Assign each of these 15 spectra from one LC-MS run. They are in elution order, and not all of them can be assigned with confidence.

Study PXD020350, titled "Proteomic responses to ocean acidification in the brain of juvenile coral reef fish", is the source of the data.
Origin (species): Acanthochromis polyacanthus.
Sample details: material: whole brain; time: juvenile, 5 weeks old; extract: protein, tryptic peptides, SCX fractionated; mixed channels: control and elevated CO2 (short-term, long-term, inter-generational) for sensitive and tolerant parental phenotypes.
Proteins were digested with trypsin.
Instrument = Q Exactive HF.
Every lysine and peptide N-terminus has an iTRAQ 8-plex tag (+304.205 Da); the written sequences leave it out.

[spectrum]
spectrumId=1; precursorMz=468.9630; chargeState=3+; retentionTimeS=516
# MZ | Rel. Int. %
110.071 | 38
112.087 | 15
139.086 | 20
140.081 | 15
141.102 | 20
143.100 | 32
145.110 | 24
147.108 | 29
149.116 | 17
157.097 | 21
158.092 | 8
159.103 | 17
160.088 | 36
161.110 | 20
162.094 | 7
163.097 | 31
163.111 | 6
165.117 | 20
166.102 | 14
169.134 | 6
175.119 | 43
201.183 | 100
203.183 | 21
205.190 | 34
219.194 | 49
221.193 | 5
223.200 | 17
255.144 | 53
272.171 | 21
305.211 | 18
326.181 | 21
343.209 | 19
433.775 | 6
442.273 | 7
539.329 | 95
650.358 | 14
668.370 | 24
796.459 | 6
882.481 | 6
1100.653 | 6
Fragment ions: 175.119 -> y1 +R, 272.171 -> y2 +P, 343.209 -> y3 +A, 442.273 -> y4 +V, 539.329 -> y5 +P, 668.370 -> y6 +E, 433.775 -> b2++ +KE, 158.092 -> y1-NH3, 255.144 -> y2-NH3, 326.181 -> y3-NH3, 650.358 -> y6-H2O, 112.087 -> imm R-NH3, 305.211 -> tag ion
Proposed peptide: KEPVAPR
Est. probability: 99%

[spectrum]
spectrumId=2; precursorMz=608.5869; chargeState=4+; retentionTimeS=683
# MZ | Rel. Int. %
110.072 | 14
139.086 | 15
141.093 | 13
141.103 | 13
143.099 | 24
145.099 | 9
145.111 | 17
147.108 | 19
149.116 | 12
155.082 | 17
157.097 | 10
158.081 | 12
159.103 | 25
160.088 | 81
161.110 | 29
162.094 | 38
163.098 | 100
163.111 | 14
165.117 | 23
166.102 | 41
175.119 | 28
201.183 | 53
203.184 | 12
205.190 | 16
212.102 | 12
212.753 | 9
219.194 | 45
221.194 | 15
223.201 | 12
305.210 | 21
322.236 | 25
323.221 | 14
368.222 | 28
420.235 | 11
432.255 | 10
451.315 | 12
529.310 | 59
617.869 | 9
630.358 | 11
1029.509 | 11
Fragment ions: 175.119 -> y1 +R, 432.255 -> y4 +GTV, 529.310 -> y5 +P, 630.358 -> y6 +T, 1029.509 -> y11, 617.869 -> b8++, 305.210 -> tag ion
Proposed peptide: KAGTGGPGAPGGGNNTPGTVR
Est. probability: 90%

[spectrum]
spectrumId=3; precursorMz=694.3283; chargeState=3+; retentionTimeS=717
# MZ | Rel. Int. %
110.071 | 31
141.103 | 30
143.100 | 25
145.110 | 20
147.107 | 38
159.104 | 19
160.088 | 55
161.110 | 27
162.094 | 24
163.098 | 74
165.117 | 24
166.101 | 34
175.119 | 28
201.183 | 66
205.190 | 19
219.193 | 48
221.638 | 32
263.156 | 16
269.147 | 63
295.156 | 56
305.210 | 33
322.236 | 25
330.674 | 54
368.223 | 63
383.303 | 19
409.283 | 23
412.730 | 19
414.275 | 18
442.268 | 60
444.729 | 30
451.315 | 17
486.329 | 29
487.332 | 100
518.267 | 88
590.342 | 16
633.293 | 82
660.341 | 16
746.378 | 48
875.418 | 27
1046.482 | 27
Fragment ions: 175.119 -> y1 +R, 518.267 -> y4 +TQN, 633.293 -> y5 +D, 746.378 -> y6 +I, 875.418 -> y7 +E, 1046.482 -> y9 +GN, 442.268 -> b1 +H, 221.638 -> b1++, 295.156 -> b2++ +M(ox), 660.341 -> b3 +A, 330.674 -> b3++, 444.729 -> b5++ +LD, 414.275 -> a1, 110.071 -> imm H, 305.210 -> tag ion
Proposed peptide: HM(ox)ALDM(ox)GNEIDTQNR
Est. probability: 99%

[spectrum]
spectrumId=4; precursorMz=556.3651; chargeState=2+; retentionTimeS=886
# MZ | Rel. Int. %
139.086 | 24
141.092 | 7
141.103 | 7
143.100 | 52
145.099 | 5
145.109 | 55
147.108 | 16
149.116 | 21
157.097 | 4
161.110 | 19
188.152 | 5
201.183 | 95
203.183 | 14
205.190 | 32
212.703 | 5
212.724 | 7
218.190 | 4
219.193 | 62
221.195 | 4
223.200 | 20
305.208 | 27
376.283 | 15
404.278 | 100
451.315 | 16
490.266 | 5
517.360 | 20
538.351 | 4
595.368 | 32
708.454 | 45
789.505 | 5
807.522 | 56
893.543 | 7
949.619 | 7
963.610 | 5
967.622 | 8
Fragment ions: 595.368 -> y5, 708.454 -> y6 +L, 404.278 -> b1 +V, 517.360 -> b2 +L, 376.283 -> a1
Proposed peptide: VLAVIHR
Est. probability: 80%

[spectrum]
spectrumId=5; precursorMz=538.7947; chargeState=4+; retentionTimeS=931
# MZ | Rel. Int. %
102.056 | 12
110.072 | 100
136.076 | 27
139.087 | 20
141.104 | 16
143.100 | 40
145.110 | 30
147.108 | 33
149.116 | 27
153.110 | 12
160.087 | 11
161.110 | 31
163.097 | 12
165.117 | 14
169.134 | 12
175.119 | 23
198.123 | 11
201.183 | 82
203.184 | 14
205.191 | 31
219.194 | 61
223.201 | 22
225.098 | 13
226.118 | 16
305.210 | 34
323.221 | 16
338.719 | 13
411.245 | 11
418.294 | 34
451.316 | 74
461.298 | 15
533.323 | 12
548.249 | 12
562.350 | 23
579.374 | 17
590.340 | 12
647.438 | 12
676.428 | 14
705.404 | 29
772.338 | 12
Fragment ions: 451.316 -> y1 +K, 579.374 -> y2 +Q, 676.428 -> y3 +P, 338.719 -> y3++, 418.294 -> b1 +L, 705.404 -> b4 +TAD, 562.350 -> y2-NH3, 102.056 -> imm E, 110.072 -> imm H, 305.210 -> tag ion
Proposed peptide: LTADFREDSHPQK
Est. probability: 90%

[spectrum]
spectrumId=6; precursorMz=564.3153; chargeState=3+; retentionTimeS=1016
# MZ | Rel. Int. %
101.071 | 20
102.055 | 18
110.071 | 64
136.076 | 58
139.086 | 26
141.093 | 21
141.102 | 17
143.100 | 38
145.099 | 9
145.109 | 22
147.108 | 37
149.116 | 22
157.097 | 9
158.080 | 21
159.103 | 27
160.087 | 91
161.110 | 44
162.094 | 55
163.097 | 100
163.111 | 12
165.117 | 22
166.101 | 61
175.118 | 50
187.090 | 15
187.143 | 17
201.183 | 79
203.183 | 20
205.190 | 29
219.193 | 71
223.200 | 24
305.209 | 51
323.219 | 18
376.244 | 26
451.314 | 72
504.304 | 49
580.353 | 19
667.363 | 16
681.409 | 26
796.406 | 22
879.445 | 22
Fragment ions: 451.314 -> y1 +K, 580.353 -> y2 +E, 681.409 -> y3 +T, 376.244 -> b1 +A, 504.304 -> b2 +Q, 667.363 -> b3 +Y, 796.406 -> b4 +E, 879.445 -> b5-H2O, 101.071 -> imm Q, 102.055 -> imm E, 136.076 -> imm Y, 305.209 -> tag ion
Proposed peptide: AQYETITEK
Est. probability: 90%

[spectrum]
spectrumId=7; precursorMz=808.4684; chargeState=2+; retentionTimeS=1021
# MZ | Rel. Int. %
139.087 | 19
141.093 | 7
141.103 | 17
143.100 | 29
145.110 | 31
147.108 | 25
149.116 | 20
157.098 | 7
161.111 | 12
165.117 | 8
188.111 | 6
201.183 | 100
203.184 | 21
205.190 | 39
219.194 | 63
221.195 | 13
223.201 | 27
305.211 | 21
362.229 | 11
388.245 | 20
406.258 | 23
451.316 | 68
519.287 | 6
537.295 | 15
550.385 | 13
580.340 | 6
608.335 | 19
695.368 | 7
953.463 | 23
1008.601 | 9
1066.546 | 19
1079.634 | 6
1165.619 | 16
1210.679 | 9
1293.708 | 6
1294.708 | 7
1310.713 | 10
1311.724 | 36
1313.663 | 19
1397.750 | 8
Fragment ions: 451.316 -> y1 +K, 550.385 -> y2 +V, 1008.601 -> y7, 1079.634 -> y8 +A, 1210.679 -> y9 +M, 406.258 -> b1 +T, 537.295 -> b2 +M, 608.335 -> b3 +A, 695.368 -> b4 +S, 953.463 -> b7 +SGN, 1066.546 -> b8 +L, 1165.619 -> b9 +V, 519.287 -> b2-H2O, 580.340 -> a3, 305.211 -> tag ion
Proposed peptide: TMASSGNLVK
Est. probability: 99%

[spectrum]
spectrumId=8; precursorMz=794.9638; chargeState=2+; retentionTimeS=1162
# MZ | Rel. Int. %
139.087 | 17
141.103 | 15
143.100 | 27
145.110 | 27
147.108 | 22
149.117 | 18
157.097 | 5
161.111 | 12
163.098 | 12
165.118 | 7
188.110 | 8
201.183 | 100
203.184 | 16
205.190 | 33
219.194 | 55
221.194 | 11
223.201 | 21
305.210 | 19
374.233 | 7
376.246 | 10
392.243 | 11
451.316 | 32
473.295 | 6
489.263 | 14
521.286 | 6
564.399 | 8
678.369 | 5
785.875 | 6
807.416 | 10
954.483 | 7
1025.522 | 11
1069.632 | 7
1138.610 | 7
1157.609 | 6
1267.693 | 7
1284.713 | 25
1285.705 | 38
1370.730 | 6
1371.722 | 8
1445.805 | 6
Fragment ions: 451.316 -> y1 +K, 564.399 -> y2 +L, 392.243 -> b1 +S, 678.369 -> b4 +TGQ, 807.416 -> b5 +E, 954.483 -> b6 +F, 1025.522 -> b7 +A, 1138.610 -> b8 +L, 305.210 -> tag ion
Proposed peptide: STGQEFALK
Est. probability: 90%

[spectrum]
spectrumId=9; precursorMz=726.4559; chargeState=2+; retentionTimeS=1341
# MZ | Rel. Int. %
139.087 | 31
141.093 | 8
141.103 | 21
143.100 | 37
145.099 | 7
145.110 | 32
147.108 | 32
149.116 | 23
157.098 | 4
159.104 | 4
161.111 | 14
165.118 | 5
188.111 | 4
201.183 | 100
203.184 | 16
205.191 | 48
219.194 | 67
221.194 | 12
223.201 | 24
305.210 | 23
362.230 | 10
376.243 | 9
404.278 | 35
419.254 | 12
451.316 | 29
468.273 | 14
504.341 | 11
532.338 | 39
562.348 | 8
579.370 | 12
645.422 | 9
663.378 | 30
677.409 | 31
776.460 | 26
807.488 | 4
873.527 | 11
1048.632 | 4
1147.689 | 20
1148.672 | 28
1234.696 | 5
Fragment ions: 451.316 -> y1 +K, 579.370 -> y2 +Q, 807.488 -> y4 +LD, 1048.632 -> y6 +QI, 404.278 -> b1 +V, 532.338 -> b2 +Q, 645.422 -> b3 +I, 873.527 -> b5 +LD, 562.348 -> y2-NH3, 504.341 -> a2, 305.210 -> tag ion
Proposed peptide: VQILDQK
Est. probability: 99%

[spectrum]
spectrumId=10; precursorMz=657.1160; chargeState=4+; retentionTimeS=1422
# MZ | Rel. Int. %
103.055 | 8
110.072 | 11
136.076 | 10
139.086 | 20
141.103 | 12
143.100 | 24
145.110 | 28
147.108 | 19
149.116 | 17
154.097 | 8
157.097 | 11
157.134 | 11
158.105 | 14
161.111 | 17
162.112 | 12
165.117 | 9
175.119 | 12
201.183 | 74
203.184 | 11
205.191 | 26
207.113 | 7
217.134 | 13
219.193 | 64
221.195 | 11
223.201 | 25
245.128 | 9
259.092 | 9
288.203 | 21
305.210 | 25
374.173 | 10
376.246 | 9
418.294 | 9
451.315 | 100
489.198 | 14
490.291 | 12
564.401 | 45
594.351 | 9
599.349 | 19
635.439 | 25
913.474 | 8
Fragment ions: 451.315 -> y1 +K, 564.401 -> y2 +L, 635.439 -> y3 +A, 490.291 -> b2 +GQ, 599.349 -> b5++ +M(ox)QK, 913.474 -> b11-H2O++, 374.173 -> int. PFE, 489.198 -> int. PFED, 305.210 -> tag ion
Proposed peptide: GQM(ox)QKPFEDASFALK
Est. probability: 90%

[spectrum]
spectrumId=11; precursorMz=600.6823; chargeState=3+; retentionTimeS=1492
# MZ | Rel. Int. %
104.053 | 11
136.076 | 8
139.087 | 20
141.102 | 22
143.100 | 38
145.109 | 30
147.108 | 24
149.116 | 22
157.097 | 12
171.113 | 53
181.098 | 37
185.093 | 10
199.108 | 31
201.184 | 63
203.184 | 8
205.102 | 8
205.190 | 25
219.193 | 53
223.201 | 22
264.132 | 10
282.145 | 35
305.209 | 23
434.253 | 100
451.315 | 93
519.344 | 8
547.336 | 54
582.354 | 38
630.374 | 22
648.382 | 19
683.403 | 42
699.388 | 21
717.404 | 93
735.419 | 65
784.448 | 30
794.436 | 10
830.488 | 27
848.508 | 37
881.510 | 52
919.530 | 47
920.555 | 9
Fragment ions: 451.315 -> y1 +K, 582.354 -> y2 +M, 683.403 -> y3 +T, 784.448 -> y4 +T, 434.253 -> b1 +E, 547.336 -> b2 +I, 648.382 -> b3 +T, 735.419 -> b4 +S, 919.530 -> b6 +LA, 630.374 -> b3-H2O, 717.404 -> b4-H2O, 830.488 -> b5-H2O, 519.344 -> a2, 171.113 -> int. PT-CO, 181.098 -> int. PT-H2O, 199.108 -> int. PT, 104.053 -> imm M, 305.209 -> tag ion
Proposed peptide: EITSLAPTTMK
Est. probability: 99%

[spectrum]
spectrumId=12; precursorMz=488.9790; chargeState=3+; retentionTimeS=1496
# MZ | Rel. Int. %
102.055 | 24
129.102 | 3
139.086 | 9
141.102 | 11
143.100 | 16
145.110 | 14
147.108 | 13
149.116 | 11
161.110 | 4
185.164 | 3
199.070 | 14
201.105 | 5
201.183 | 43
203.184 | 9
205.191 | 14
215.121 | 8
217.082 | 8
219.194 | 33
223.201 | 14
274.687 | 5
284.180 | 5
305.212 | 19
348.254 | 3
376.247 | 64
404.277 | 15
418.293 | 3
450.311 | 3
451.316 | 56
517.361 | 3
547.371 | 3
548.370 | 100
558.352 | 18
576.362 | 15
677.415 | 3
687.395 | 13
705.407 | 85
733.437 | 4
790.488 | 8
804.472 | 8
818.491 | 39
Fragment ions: 451.316 -> y1 +K, 548.370 -> y2 +P, 274.687 -> y2++, 376.247 -> b1 +A, 576.362 -> b3 +IS, 705.407 -> b4 +E, 818.491 -> b5 +L, 558.352 -> b3-H2O, 687.395 -> b4-H2O, 348.254 -> a1, 677.415 -> a4, 199.070 -> int. SE-H2O, 217.082 -> int. SE, 102.055 -> imm E, 305.212 -> tag ion
Proposed peptide: AISELVPK
Est. probability: 99%

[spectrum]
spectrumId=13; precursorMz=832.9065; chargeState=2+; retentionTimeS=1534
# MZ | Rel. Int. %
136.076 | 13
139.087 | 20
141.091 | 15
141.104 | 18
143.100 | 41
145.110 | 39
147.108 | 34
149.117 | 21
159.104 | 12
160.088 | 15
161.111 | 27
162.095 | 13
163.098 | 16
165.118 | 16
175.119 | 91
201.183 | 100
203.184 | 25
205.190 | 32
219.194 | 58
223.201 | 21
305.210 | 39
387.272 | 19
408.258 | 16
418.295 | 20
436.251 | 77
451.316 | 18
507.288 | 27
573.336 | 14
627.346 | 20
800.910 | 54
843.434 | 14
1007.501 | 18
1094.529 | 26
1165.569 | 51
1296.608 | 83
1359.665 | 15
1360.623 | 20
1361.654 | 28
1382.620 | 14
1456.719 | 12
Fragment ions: 175.119 -> y1 +R, 387.272 -> y3 +LV, 573.336 -> y5 +GE, 436.251 -> b1 +M, 507.288 -> b2 +A, 1007.501 -> y9-CH4SO, 1094.529 -> y10-CH4SO, 1165.569 -> y11-CH4SO, 408.258 -> a1, 800.910 -> prec-CH4SO++, 136.076 -> imm Y, 305.210 -> tag ion
Proposed peptide: MASGM(ox)YMGELVR
Est. probability: 60%
Next best: MASGMYM(ox)GELVR, probability 30%

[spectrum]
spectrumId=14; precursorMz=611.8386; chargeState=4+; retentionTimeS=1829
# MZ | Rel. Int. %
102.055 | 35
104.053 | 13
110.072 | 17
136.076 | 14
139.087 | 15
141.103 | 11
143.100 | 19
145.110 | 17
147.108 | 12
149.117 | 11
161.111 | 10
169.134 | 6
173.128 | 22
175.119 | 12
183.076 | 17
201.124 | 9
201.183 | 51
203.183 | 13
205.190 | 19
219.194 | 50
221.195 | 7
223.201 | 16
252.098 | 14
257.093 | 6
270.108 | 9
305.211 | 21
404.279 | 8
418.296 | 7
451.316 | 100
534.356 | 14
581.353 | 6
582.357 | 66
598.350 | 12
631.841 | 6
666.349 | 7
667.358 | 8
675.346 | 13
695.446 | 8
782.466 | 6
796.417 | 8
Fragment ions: 451.316 -> y1 +K, 582.357 -> y2 +M, 695.446 -> y3 +L, 782.466 -> y4 +S, 631.841 -> b8++, 675.346 -> b9++ +S, 796.417 -> b11++ +IE, 666.349 -> b9-H2O++, 102.055 -> imm E, 104.053 -> imm M, 305.211 -> tag ion
Proposed peptide: TIRPM(ox)DVESIEASLMK
Est. probability: 90%

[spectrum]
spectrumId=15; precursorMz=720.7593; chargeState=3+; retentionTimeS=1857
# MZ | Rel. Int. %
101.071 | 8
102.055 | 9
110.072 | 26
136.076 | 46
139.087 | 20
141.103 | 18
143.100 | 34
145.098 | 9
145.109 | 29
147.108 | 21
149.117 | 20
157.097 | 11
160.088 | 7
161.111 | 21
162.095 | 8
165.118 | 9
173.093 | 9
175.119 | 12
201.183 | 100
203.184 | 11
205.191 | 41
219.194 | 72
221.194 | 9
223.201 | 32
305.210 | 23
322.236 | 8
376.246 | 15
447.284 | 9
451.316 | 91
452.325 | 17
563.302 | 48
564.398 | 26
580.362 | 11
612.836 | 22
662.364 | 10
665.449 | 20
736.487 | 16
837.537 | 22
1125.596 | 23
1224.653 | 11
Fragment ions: 451.316 -> y1 +K, 564.398 -> y2 +L, 665.449 -> y3 +T, 736.487 -> y4 +A, 837.537 -> y5 +T, 1125.596 -> b7, 563.302 -> b7++, 1224.653 -> b8 +V, 612.836 -> b8++, 662.364 -> b9++ +V, 305.210 -> tag ion
Proposed peptide: FRGPFTDVVTATLK
Est. probability: 99%